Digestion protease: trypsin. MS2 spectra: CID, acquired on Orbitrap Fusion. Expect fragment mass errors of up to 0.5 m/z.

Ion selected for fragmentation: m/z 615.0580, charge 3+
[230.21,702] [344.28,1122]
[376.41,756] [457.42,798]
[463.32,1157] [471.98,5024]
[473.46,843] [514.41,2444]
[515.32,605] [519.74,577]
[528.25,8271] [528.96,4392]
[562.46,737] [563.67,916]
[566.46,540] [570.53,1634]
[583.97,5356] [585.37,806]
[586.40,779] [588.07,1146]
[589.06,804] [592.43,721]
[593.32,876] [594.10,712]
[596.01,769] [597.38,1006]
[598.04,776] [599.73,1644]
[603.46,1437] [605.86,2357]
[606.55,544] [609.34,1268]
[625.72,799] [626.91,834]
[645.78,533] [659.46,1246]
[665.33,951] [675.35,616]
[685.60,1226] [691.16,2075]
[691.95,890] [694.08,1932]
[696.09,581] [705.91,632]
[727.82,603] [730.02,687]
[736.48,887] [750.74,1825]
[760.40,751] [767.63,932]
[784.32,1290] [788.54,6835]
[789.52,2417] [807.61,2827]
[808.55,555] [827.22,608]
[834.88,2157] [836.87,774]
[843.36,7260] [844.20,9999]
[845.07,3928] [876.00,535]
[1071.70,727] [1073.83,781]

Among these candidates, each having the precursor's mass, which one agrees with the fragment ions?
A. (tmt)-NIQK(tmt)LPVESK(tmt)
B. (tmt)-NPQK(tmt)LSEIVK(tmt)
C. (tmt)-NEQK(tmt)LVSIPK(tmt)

Chosen: A ((tmt)-NIQK(tmt)LPVESK(tmt)). The matched b and y ions number 13 for A, 6 for B and 8 for C.

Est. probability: 99%
Peak identities: 344.28: b1, 376.41: y1, 457.42: b2, 463.32: y2, 471.98: b4^2, 528.25: b5^2, 585.37: b3, 592.43: y3, 609.34: prec-18^3, 626.91: b7^2, 691.16: b8^2, 694.08: y8^2, 750.74: y9^2, 788.54: y5, 789.52: y5 M+1